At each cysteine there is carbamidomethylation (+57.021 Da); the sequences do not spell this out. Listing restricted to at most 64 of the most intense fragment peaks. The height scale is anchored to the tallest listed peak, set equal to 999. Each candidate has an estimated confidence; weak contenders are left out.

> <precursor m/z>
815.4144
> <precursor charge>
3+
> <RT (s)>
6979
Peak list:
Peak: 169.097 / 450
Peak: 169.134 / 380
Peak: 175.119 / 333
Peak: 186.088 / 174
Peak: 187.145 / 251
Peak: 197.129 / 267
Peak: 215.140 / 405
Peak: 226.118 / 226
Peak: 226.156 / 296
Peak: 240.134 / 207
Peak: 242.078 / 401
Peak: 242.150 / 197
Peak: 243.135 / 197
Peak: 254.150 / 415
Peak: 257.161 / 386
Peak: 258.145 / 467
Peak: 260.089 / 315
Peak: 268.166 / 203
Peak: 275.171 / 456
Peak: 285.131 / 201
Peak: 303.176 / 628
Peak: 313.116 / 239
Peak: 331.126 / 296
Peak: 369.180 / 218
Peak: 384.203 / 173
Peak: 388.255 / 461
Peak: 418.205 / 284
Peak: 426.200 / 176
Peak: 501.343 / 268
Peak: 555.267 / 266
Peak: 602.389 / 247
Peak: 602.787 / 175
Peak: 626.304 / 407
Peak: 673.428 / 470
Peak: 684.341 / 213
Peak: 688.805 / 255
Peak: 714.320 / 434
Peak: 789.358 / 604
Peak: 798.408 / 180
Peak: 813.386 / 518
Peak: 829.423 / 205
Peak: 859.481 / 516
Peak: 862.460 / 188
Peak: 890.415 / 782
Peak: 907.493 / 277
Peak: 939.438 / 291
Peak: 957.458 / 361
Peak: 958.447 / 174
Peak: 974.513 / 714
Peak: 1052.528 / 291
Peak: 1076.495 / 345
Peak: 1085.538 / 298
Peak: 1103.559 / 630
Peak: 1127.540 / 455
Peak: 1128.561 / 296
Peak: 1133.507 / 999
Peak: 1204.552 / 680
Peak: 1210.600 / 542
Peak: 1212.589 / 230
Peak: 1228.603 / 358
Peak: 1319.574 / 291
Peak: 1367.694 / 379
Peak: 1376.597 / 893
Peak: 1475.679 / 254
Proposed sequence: DGSAVFHVGSLGTLEDGEATLIQK - high
Theoretical neutral mass: 2443.2231 Da; Intensity explained: 48%; Protein match: 3'-5' exonuclease (Rmet_2114, Q1LLI3); Position in protein: 70-93; Protein's organism: Cupriavidus metallidurans; Precursor neutral mass: 2443.221 Da
Ions assigned: 275.17 is y2 | 388.26 is y3 | 501.34 is y4 | 602.39 is y5 | 673.43 is y6 | 859.48 is y8 | 974.51 is y9 | 1103.56 is y10 | 260.09 is b3 | 331.13 is b4 | 714.32 is b7 | 813.39 is b8 | 957.46 is b10 | 1127.54 is b12 | 1228.60 is b13 | 1085.54 is b22(2+) | 257.16 is y2-18 | 258.15 is y2-17 | 242.08 is b3-18 | 313.12 is b4-18 | 939.44 is b10-18 | 1052.53 is b11-18 | 555.27 is b12-18(2+) | 1210.60 is b13-18 | 187.15 is int TL-28 | 197.13 is int TL-18 | 215.14 is int TL | 242.15 is int IQ | 243.14 is int LE | 384.20 is int VFH

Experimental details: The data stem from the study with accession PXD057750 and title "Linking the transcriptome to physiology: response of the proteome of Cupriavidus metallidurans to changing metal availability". The biological source of the sample is Cupriavidus metallidurans CH34. Cupriavidus metallidurans CH34 and its plasmid-free derivative AE104 were challenged with a toxic metal mix or starved of metals with EDTA and compared with untreated controls. Label-free bottom-up proteomics measured the proteome changes after 3 hours (1.5 cell duplications), in soluble and membrane fractions. Recorded for this sample: medium: Tris-buffered mineral salt medium with sodium gluconate. Peptides were generated by digestion with trypsin. The peptide ions were fragmented by HCD; the mass spectrometer was Orbitrap Exploris 480.